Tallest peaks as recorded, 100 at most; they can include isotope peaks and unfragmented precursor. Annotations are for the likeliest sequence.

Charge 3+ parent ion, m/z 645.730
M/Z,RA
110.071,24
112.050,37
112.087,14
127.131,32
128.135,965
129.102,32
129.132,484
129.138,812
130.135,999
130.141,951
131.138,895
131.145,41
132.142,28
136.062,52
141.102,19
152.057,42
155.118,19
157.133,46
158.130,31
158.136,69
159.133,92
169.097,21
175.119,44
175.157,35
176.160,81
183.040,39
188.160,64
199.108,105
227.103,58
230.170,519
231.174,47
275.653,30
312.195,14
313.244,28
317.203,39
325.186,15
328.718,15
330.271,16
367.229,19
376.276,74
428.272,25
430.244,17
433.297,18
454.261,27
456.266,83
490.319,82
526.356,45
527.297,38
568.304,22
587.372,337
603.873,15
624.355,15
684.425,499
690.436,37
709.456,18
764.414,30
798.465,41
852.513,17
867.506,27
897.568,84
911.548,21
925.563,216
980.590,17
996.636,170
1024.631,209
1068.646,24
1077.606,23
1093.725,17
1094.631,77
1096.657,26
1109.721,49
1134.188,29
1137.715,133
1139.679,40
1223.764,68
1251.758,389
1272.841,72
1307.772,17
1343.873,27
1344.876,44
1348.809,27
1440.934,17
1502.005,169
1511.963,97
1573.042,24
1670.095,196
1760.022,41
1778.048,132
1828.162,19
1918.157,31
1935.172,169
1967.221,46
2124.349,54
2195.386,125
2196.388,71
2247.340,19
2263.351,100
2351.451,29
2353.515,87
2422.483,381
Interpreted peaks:
ion	m/z
y1	376.276
y2	433.297
y3	490.319
y4	587.372
y5	684.425
y6	798.465
y7	911.548
b1	317.203
b2	454.261
b3	568.304
b4	925.563
b5	1024.631
b6	1137.715
b7	1251.758
b8	1348.809
b3-H2O 2+	275.653
a4	897.568
a5	996.636
a6	1109.721
a7	1223.764
precursor	1935.172
int LNP	325.186
Imm-H	110.071
tag ion	230.170
tag reporter	127.131
tag reporter	128.135
tag reporter	129.132
tag reporter	129.138
tag reporter	130.135
tag reporter	130.141
tag reporter	131.138
tag reporter	131.145
tag reporter M+1	132.142
tag ion M+1	231.174
Potential peptides: {"(+229.16)-SHNK(+229.16)VLNPPGGK(+229.16)": "99%"}
Modifications: a TMT 6/10/11-plex tag on the N-terminus, a TMT 6/10/11-plex tag on K4 and a TMT 6/10/11-plex tag on K12
Formula: C78[13C]12H150N21[15N]3O22
Cleavages seen: 11 of 11
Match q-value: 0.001
From protein: Jupiter microtubule associated homolog 2 (JPT2, Q9H910)
Protein positions: 173-184
Taxon: Homo sapiens

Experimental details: The sample was taken from Homo sapiens. Sample details: strain: SPC2 induced pluripotent stem cell line; material: iPSC-derived alveolar epithelial type 2 cells; time: day 113 of differentiation; medium: CK+DCI medium, 3D Matrigel alveolospheres. Protein digestion was performed with trypsin. Data were collected on Q Exactive HF-X. Fragment peaks have been charge-reduced to 1+ wherever their charge could be determined.